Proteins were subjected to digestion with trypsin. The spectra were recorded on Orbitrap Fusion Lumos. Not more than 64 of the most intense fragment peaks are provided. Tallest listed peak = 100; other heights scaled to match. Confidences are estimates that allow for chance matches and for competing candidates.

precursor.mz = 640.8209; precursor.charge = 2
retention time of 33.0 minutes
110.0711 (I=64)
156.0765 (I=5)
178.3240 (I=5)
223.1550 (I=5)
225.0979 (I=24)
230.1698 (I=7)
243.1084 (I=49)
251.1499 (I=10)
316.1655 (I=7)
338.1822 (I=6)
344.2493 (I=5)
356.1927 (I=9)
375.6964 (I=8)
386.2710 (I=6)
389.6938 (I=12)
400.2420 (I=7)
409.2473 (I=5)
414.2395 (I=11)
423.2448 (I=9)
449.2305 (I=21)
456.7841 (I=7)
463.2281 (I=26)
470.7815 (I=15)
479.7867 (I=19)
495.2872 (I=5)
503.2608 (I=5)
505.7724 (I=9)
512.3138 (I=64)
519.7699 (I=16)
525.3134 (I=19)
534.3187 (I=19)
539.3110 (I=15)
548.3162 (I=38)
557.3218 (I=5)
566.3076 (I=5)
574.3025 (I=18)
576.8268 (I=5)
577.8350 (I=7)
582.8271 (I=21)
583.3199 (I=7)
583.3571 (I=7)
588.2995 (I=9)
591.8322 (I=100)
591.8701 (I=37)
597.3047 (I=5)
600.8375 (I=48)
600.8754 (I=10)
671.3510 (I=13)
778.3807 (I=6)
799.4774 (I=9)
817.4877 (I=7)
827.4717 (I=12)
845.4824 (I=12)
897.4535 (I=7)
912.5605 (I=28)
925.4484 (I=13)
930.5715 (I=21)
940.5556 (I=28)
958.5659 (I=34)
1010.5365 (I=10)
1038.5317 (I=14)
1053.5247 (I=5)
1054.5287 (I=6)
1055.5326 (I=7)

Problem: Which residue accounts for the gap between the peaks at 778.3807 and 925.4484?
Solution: The peaks are 147.0677 apart, matching phenylalanine (F) with residue mass 147.0684.

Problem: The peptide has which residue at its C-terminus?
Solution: Residue: serine (S).

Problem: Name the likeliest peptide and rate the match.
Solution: [TMT6plex]-RGS[Phospho]PAFLHS - 99%

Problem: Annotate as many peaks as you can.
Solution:
| m/z | ion |
|---|---|
| 110.0711 | imm(H) |
| 223.1550 | LH-CO internal |
| 225.0979 | y2-H2O |
| 230.1698 | whole tag |
| 243.1084 | y2 |
| 251.1499 | LH internal |
| 316.1655 | PAF internal |
| 338.1822 | y3-H2O |
| 356.1927 | y3 |
| 386.2710 | b1 |
| 389.6938 | b5^2 |
| 414.2395 | b6-H3PO4^2 |
| 463.2281 | b6^2 |
| 470.7815 | b7-H3PO4^2 |
| 503.2608 | y4 |
| 512.3138 | b3-H3PO4 |
| 519.7699 | b7^2 |
| 539.3110 | b8-H3PO4^2 |
| 566.3076 | PAFLH internal |
| 574.3025 | y5 |
| 588.2995 | b8^2 |
| 591.8322 | precursor-H3PO4^2 |
| 671.3510 | y6 |
| 778.3807 | b5 |
| 827.4717 | b6-H3PO4 |
| 897.4535 | a6 |
| 925.4484 | b6 |
| 940.5556 | b7-H3PO4 |
| 1010.5365 | a7 |
| 1038.5317 | b7 |

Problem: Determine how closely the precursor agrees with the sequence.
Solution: Calc. m/z 640.8211, error -0.4 ppm.